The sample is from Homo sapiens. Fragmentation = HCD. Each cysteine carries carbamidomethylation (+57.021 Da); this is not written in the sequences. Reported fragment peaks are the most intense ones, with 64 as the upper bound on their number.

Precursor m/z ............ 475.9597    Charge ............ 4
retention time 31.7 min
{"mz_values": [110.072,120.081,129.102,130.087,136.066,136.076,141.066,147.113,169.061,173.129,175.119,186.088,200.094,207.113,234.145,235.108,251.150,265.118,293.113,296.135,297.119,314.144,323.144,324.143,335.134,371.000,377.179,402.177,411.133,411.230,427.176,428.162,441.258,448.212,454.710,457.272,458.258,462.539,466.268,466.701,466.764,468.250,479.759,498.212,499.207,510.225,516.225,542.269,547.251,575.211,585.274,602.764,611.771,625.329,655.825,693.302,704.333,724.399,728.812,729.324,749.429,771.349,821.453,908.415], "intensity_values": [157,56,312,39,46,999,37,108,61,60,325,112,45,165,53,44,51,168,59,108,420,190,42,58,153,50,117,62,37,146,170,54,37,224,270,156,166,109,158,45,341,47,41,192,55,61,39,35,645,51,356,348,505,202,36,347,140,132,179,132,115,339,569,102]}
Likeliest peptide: QGQMAYEGQHWHASDR (confidence 99%)
PTMs: none
Molecular formula: C80H113N27O26S
Theoretical neutral mass: 1899.8071 Da
Intensity explained: 65%
Protein's organism: Homo sapiens
Order not shown by the fragments: Q1-G2, G8-Q9, S14-D15
Explained peaks: H immonium (110.072) | Y immonium (136.076) | b2-NH3 (169.061) | y1 (175.119) | b2 (186.088) | internal AY-CO (207.113) | internal AY (235.108) | internal YE-CO (265.118) | internal YE (293.113) | b3-H2O (296.135) | b3-NH3 (297.119) | b3 (314.144) | internal GQH (323.144) | internal HW (324.143) | y3 (377.179) | b4-H2O (427.176) | b4-NH3 (428.162) | y4 (448.212) | y7^2 (454.710) | y11^3 (462.539) | b5-H2O (498.212) | y8-NH3^2 (510.225) | b5 (516.225) | y9^2 (547.251) | y5 (585.274) | y10-H2O^2 (602.764) | y10^2 (611.771) | y11^2 (693.302) | y12^2 (728.812) | y6 (771.349) | y7 (908.415)